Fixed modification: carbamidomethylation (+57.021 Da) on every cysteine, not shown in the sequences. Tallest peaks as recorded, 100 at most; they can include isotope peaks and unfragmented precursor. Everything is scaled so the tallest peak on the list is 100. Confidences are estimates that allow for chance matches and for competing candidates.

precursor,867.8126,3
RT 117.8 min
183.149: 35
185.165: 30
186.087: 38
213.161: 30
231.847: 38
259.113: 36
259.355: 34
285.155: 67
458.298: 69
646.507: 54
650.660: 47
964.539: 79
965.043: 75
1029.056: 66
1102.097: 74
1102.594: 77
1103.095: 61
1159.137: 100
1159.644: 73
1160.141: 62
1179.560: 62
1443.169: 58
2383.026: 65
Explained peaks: y17^2 (964.539), y18^2 +E (1029.056), y20^2 +LF (1159.137), b2 +NA (186.087), b3 +V (285.155), y17^2 isotope (965.043), y20^2 isotope (1159.644), y20^2 2nd isotope (1160.141)
Rank 1: NAVLFEAISLIIHHDSEPN[+0.9840]LLVR (prob. 40%) or another sequence or form (prob. 60%)

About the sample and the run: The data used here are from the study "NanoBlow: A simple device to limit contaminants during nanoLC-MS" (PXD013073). The sample originates from Mus musculus. Recorded for this sample: material: brain tryptic digest; dose: 100 ng peptide injected. Digest: trypsin. Instrument: Q Exactive (fragmentation by HCD).